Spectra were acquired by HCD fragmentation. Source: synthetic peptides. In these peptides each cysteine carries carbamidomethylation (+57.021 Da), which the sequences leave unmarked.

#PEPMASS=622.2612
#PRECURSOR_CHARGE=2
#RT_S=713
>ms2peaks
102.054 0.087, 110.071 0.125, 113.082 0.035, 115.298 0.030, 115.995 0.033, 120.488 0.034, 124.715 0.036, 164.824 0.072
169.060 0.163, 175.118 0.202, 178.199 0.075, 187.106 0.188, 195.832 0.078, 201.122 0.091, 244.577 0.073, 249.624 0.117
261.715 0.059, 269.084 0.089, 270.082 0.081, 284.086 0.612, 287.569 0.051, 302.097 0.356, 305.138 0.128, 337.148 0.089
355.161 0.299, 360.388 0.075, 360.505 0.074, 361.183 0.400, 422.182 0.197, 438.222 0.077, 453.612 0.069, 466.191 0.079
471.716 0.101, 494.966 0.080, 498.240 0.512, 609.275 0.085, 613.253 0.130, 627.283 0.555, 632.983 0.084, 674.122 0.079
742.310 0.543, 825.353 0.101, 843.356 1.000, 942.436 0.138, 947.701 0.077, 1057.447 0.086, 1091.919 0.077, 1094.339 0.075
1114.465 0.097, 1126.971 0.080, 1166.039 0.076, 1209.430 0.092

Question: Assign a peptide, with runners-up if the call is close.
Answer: EGDVTDEHGER [99%]

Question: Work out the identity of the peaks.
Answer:
175.118: y1
361.183: y3
498.240: y4
627.283: y5
742.310: y6
843.356: y7
422.182: y7^2
471.716: y8^2
1057.447: y9
1114.465: y10
302.097: b3
609.275: y5-H2O
305.138: y5-H2O^2
825.353: y7-H2O
169.060: b2-H2O
284.086: b3-H2O
102.054: a1
613.253: p-H2O^2
201.122: internal VT
110.071: imm. H